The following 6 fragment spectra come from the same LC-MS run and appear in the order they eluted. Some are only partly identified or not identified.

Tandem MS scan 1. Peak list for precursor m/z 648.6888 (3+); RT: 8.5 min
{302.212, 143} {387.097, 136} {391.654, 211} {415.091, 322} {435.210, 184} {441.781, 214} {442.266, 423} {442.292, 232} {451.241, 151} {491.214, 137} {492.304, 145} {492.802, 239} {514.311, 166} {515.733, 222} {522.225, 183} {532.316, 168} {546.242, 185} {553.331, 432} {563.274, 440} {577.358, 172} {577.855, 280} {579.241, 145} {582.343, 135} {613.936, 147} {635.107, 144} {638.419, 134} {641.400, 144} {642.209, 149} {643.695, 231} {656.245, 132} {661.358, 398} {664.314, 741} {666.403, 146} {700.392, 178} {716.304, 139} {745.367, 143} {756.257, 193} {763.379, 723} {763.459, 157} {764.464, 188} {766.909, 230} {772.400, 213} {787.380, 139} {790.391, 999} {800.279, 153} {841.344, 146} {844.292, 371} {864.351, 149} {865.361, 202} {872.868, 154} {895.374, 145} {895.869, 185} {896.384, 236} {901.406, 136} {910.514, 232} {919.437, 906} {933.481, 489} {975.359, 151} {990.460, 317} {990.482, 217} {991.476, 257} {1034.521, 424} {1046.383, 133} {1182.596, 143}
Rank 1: [Carbamidomethyl]-RPNKPLFTGLVTQC[Carbamidomethyl]QK
Est. probability: 25%
Next best: RPNK[Carbamidomethyl]PLFTGLVTQC[Carbamidomethyl]QK [5%]; another sequence or form [70%]
Measured neutral mass: 1943.045 Da
Assigned peaks under the best match:
{302.212, 143}(n/a) {387.097, 136}(n/a) {391.654, 211}(n/a) {415.091, 322}(n/a) {435.210, 184}(y3) {441.781, 214}(n/a) {442.266, 423}(int(LVTQ)) {442.292, 232}(n/a) {451.241, 151}(n/a) {491.214, 137}(n/a) {492.304, 145}(n/a) {492.802, 239}(n/a) {514.311, 166}(n/a) {515.733, 222}(n/a) {522.225, 183}(n/a) {532.316, 168}(n/a) {546.242, 185}(y4-NH3) {553.331, 432}(b4) {563.274, 440}(n/a) {577.358, 172}(n/a) {577.855, 280}(n/a) {579.241, 145}(n/a) {582.343, 135}(b10-H2O++) {613.936, 147}(n/a) {635.107, 144}(n/a) {638.419, 134}(n/a) {641.400, 144}(n/a) {642.209, 149}(n/a) {643.695, 231}(n/a) {656.245, 132}(n/a) {661.358, 398}(n/a) {664.314, 741}(y5) {666.403, 146}(n/a) {700.392, 178}(n/a) {716.304, 139}(n/a) {745.367, 143}(y6-H2O) {756.257, 193}(n/a) {763.379, 723}(y6) {763.459, 157}(b6) {764.464, 188}(n/a) {766.909, 230}(n/a) {772.400, 213}(n/a) {787.380, 139}(n/a) {790.391, 999}(n/a) {800.279, 153}(n/a) {841.344, 146}(n/a) {844.292, 371}(n/a) {864.351, 149}(n/a) {865.361, 202}(n/a) {872.868, 154}(n/a) {895.374, 145}(n/a) {895.869, 185}(n/a) {896.384, 236}(n/a) {901.406, 136}(n/a) {910.514, 232}(b7) {919.437, 906}(n/a) {933.481, 489}(y8) {975.359, 151}(n/a) {990.460, 317}(n/a) {990.482, 217}(n/a) {991.476, 257}(n/a) {1034.521, 424}(y9) {1046.383, 133}(n/a) {1182.596, 143}(n/a)

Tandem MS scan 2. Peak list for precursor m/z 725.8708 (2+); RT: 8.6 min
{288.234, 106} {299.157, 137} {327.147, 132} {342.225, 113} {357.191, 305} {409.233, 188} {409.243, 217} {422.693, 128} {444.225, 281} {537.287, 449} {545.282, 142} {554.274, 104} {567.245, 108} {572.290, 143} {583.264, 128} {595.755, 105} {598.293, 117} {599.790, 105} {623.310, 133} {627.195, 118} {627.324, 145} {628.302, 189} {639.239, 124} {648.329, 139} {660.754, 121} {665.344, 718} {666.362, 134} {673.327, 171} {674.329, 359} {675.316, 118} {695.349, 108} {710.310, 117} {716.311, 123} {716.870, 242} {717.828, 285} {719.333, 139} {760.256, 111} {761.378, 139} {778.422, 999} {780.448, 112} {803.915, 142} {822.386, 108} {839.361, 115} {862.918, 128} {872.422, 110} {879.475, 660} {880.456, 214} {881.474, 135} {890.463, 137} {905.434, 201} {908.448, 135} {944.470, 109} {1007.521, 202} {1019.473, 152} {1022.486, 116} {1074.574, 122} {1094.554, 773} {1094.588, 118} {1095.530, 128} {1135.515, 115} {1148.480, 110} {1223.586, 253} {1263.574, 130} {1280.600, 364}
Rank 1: [Carbamidomethyl]-LGESQTLQQFSR
Est. probability: 60%
Next best: LGE[Carbamidomethyl]SQTLQQFSR [15%]; another sequence or form [25%]
Measured neutral mass: 1449.727 Da
Assigned peaks under the best match:
{288.234, 106}(n/a) {299.157, 137}(n/a) {327.147, 132}(n/a) {342.225, 113}(n/a) {357.191, 305}(n/a) {409.233, 188}(n/a) {409.243, 217}(n/a) {422.693, 128}(n/a) {444.225, 281}(n/a) {537.287, 449}(y4) {545.282, 142}(n/a) {554.274, 104}(n/a) {567.245, 108}(n/a) {572.290, 143}(n/a) {583.264, 128}(n/a) {595.755, 105}(n/a) {598.293, 117}(n/a) {599.790, 105}(n/a) {623.310, 133}(n/a) {627.195, 118}(n/a) {627.324, 145}(n/a) {628.302, 189}(n/a) {639.239, 124}(n/a) {648.329, 139}(n/a) {660.754, 121}(n/a) {665.344, 718}(y5) {666.362, 134}(n/a) {673.327, 171}(b6) {674.329, 359}(n/a) {675.316, 118}(n/a) {695.349, 108}(n/a) {710.310, 117}(n/a) {716.311, 123}(n/a) {716.870, 242}(prec-H2O++) {717.828, 285}(n/a) {719.333, 139}(n/a) {760.256, 111}(n/a) {761.378, 139}(n/a) {778.422, 999}(y6) {780.448, 112}(n/a) {803.915, 142}(n/a) {822.386, 108}(n/a) {839.361, 115}(n/a) {862.918, 128}(n/a) {872.422, 110}(n/a) {879.475, 660}(y7) {880.456, 214}(n/a) {881.474, 135}(n/a) {890.463, 137}(n/a) {905.434, 201}(n/a) {908.448, 135}(n/a) {944.470, 109}(n/a) {1007.521, 202}(y8) {1019.473, 152}(n/a) {1022.486, 116}(n/a) {1074.574, 122}(n/a) {1094.554, 773}(y9) {1094.588, 118}(n/a) {1095.530, 128}(n/a) {1135.515, 115}(n/a) {1148.480, 110}(n/a) {1223.586, 253}(y10) {1263.574, 130}(y11-NH3) {1280.600, 364}(y11)

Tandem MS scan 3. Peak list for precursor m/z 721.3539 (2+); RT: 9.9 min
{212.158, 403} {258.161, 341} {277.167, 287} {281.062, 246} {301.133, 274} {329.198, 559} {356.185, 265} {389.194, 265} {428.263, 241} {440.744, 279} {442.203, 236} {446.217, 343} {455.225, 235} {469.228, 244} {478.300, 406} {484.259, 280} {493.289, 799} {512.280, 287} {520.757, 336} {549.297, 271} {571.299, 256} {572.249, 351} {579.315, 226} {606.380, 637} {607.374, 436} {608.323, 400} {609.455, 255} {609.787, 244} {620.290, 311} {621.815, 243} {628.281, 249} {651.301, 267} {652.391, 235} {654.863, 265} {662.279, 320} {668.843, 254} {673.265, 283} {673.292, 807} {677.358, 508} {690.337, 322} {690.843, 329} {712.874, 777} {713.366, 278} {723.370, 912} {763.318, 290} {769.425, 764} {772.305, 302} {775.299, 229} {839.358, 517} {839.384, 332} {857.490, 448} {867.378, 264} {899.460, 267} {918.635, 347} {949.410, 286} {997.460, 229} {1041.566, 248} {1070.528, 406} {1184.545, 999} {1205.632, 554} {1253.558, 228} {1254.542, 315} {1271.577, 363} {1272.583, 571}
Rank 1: [Carbamidomethyl]-LSDGNEYLFQAK
Est. probability: 40%
Next best: another sequence or form [60%]
Measured neutral mass: 1440.693 Da
Assigned peaks:
{212.158, 403}(n/a) {258.161, 341}(n/a) {277.167, 287}(n/a) {281.062, 246}(n/a) {301.133, 274}(n/a) {329.198, 559}(n/a) {356.185, 265}(n/a) {389.194, 265}(n/a) {428.263, 241}(n/a) {440.744, 279}(n/a) {442.203, 236}(n/a) {446.217, 343}(n/a) {455.225, 235}(n/a) {469.228, 244}(n/a) {478.300, 406}(n/a) {484.259, 280}(n/a) {493.289, 799}(n/a) {512.280, 287}(n/a) {520.757, 336}(n/a) {549.297, 271}(n/a) {571.299, 256}(n/a) {572.249, 351}(n/a) {579.315, 226}(n/a) {606.380, 637}(n/a) {607.374, 436}(n/a) {608.323, 400}(n/a) {609.455, 255}(n/a) {609.787, 244}(n/a) {620.290, 311}(n/a) {621.815, 243}(n/a) {628.281, 249}(n/a) {651.301, 267}(n/a) {652.391, 235}(n/a) {654.863, 265}(n/a) {662.279, 320}(n/a) {668.843, 254}(n/a) {673.265, 283}(n/a) {673.292, 807}(b6) {677.358, 508}(n/a) {690.337, 322}(n/a) {690.843, 329}(n/a) {712.874, 777}(n/a) {713.366, 278}(n/a) {723.370, 912}(n/a) {763.318, 290}(n/a) {769.425, 764}(y6) {772.305, 302}(n/a) {775.299, 229}(n/a) {839.358, 517}(n/a) {839.384, 332}(n/a) {857.490, 448}(n/a) {867.378, 264}(n/a) {899.460, 267}(n/a) {918.635, 347}(n/a) {949.410, 286}(b8) {997.460, 229}(n/a) {1041.566, 248}(n/a) {1070.528, 406}(n/a) {1184.545, 999}(y10) {1205.632, 554}(n/a) {1253.558, 228}(y11-H2O) {1254.542, 315}(y11-NH3) {1271.577, 363}(y11) {1272.583, 571}(n/a)

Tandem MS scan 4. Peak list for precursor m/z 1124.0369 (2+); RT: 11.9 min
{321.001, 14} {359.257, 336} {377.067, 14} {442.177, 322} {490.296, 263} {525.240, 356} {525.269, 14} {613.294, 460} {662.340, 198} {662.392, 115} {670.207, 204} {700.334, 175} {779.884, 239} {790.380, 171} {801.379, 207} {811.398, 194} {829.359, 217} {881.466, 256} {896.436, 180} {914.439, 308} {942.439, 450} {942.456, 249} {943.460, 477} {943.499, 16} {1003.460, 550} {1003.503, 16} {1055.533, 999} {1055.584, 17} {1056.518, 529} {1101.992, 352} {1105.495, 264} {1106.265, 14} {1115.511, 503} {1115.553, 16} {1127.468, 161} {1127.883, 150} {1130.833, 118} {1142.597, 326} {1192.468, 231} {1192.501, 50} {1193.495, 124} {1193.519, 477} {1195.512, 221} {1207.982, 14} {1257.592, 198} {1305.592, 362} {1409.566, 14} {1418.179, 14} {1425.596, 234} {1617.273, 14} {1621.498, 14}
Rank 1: [Carbamidomethyl]-IAQNESELISDEAQGDMALR
Est. probability: 70%
Next best: another sequence or form [30%]
Measured neutral mass: 2246.059 Da
Assigned peaks:
{321.001, 14}(n/a) {359.257, 336}(n/a) {377.067, 14}(n/a) {442.177, 322}(n/a) {490.296, 263}(n/a) {525.240, 356}(n/a) {525.269, 14}(n/a) {613.294, 460}(b5) {662.340, 198}(y6) {662.392, 115}(n/a) {670.207, 204}(n/a) {700.334, 175}(b6) {779.884, 239}(n/a) {790.380, 171}(y7) {801.379, 207}(a7) {811.398, 194}(n/a) {829.359, 217}(b7) {881.466, 256}(n/a) {896.436, 180}(n/a) {914.439, 308}(n/a) {942.439, 450}(n/a) {942.456, 249}(b8) {943.460, 477}(n/a) {943.499, 16}(n/a) {1003.460, 550}(y18++) {1003.503, 16}(n/a) {1055.533, 999}(b9) {1055.584, 17}(n/a) {1056.518, 529}(n/a) {1101.992, 352}(n/a) {1105.495, 264}(y10) {1106.265, 14}(n/a) {1115.511, 503}(prec-NH3++) {1115.553, 16}(n/a) {1127.468, 161}(n/a) {1127.883, 150}(n/a) {1130.833, 118}(n/a) {1142.597, 326}(n/a) {1192.468, 231}(n/a) {1192.501, 50}(n/a) {1193.495, 124}(n/a) {1193.519, 477}(n/a) {1195.512, 221}(n/a) {1207.982, 14}(n/a) {1257.592, 198}(b11) {1305.592, 362}(y12) {1409.566, 14}(n/a) {1418.179, 14}(n/a) {1425.596, 234}(n/a) {1617.273, 14}(n/a) {1621.498, 14}(n/a)

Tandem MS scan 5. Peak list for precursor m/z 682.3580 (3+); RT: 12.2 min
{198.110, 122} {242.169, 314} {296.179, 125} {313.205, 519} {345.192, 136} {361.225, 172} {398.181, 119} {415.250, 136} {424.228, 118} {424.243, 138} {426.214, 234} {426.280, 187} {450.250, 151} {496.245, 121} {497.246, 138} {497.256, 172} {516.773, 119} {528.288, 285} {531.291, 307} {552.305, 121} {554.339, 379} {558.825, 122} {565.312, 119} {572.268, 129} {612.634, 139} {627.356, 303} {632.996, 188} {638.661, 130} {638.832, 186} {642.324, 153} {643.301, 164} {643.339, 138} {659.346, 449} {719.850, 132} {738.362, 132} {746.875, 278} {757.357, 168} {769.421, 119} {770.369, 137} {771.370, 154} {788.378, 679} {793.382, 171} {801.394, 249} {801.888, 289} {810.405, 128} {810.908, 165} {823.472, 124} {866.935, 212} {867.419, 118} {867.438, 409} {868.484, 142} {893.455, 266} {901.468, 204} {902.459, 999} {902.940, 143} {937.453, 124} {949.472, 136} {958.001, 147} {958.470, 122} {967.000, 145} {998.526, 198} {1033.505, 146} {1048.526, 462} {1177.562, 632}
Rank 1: LQALQSQVEVLEQSMVDK
Est. probability: 40%
Next best: another sequence or form [60%]
Measured neutral mass: 2044.052 Da
Assigned peaks:
{198.110, 122}(n/a) {242.169, 314}(n/a) {296.179, 125}(n/a) {313.205, 519}(n/a) {345.192, 136}(n/a) {361.225, 172}(n/a) {398.181, 119}(n/a) {415.250, 136}(n/a) {424.228, 118}(n/a) {424.243, 138}(n/a) {426.214, 234}(n/a) {426.280, 187}(n/a) {450.250, 151}(n/a) {496.245, 121}(n/a) {497.246, 138}(n/a) {497.256, 172}(n/a) {516.773, 119}(n/a) {528.288, 285}(n/a) {531.291, 307}(n/a) {552.305, 121}(n/a) {554.339, 379}(b5) {558.825, 122}(n/a) {565.312, 119}(n/a) {572.268, 129}(n/a) {612.634, 139}(n/a) {627.356, 303}(n/a) {632.996, 188}(n/a) {638.661, 130}(n/a) {638.832, 186}(y11++) {642.324, 153}(n/a) {643.301, 164}(n/a) {643.339, 138}(n/a) {659.346, 449}(n/a) {719.850, 132}(n/a) {738.362, 132}(n/a) {746.875, 278}(n/a) {757.357, 168}(n/a) {769.421, 119}(b7) {770.369, 137}(n/a) {771.370, 154}(n/a) {788.378, 679}(n/a) {793.382, 171}(n/a) {801.394, 249}(y14-H2O++) {801.888, 289}(y14-NH3++) {810.405, 128}(y14++) {810.908, 165}(y14++ M+1) {823.472, 124}(n/a) {866.935, 212}(y15++) {867.419, 118}(n/a) {867.438, 409}(y15++ M+1) {868.484, 142}(b8) {893.455, 266}(y16-H2O++) {901.468, 204}(n/a) {902.459, 999}(y16++) {902.940, 143}(n/a) {937.453, 124}(n/a) {949.472, 136}(y8) {958.001, 147}(n/a) {958.470, 122}(n/a) {967.000, 145}(n/a) {998.526, 198}(n/a) {1033.505, 146}(n/a) {1048.526, 462}(y9) {1177.562, 632}(y10)

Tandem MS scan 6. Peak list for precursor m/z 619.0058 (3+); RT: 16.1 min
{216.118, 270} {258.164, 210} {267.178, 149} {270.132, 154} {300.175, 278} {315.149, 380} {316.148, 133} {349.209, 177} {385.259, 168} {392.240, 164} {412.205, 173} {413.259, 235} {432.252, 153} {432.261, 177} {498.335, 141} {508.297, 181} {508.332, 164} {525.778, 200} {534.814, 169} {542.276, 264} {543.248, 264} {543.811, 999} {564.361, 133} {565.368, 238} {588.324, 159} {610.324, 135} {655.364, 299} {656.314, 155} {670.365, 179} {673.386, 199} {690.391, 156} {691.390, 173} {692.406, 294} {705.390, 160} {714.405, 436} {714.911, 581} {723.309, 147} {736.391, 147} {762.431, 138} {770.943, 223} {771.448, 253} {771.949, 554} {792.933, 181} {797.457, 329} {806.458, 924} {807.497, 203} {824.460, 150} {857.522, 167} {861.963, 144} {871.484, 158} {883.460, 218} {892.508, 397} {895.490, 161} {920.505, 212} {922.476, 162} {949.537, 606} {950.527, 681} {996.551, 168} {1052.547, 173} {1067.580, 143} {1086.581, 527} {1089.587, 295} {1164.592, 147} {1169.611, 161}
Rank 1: [Carbamidomethyl]-GEALDLLHGSLFLSTPK
Est. probability: 50%
Next best: GE[Carbamidomethyl]ALDLLHGSLFLSTPK [15%]; another sequence or form [35%]
Measured neutral mass: 1853.996 Da
Assigned peaks under the best match:
{216.118, 270}(n/a) {258.164, 210}(n/a) {267.178, 149}(n/a) {270.132, 154}(n/a) {300.175, 278}(n/a) {315.149, 380}(n/a) {316.148, 133}(n/a) {349.209, 177}(n/a) {385.259, 168}(n/a) {392.240, 164}(n/a) {412.205, 173}(n/a) {413.259, 235}(n/a) {432.252, 153}(y4) {432.261, 177}(n/a) {498.335, 141}(n/a) {508.297, 181}(n/a) {508.332, 164}(n/a) {525.778, 200}(n/a) {534.814, 169}(n/a) {542.276, 264}(n/a) {543.248, 264}(b5) {543.811, 999}(y10++) {564.361, 133}(n/a) {565.368, 238}(n/a) {588.324, 159}(n/a) {610.324, 135}(n/a) {655.364, 299}(n/a) {656.314, 155}(b6) {670.365, 179}(n/a) {673.386, 199}(n/a) {690.391, 156}(n/a) {691.390, 173}(n/a) {692.406, 294}(y6) {705.390, 160}(y13-H2O++) {714.405, 436}(y13++) {714.911, 581}(y13++ M+1) {723.309, 147}(n/a) {736.391, 147}(n/a) {762.431, 138}(y14-NH3++) {770.943, 223}(y14++) {771.448, 253}(y14++ M+1) {771.949, 554}(n/a) {792.933, 181}(n/a) {797.457, 329}(y15-H2O++) {806.458, 924}(y15++) {807.497, 203}(n/a) {824.460, 150}(n/a) {857.522, 167}(n/a) {861.963, 144}(y16-H2O++) {871.484, 158}(n/a) {883.460, 218}(n/a) {892.508, 397}(y8) {895.490, 161}(n/a) {920.505, 212}(n/a) {922.476, 162}(n/a) {949.537, 606}(y9) {950.527, 681}(n/a) {996.551, 168}(n/a) {1052.547, 173}(n/a) {1067.580, 143}(n/a) {1086.581, 527}(y10) {1089.587, 295}(n/a) {1164.592, 147}(n/a) {1169.611, 161}(n/a)

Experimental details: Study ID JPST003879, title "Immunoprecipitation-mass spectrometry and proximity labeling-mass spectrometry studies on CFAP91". The sample was obtained from Mus musculus. Sample conditions: method: nanoLC-MS/MS, timsTOF Pro. The peptides come from proteins digested with trypsin.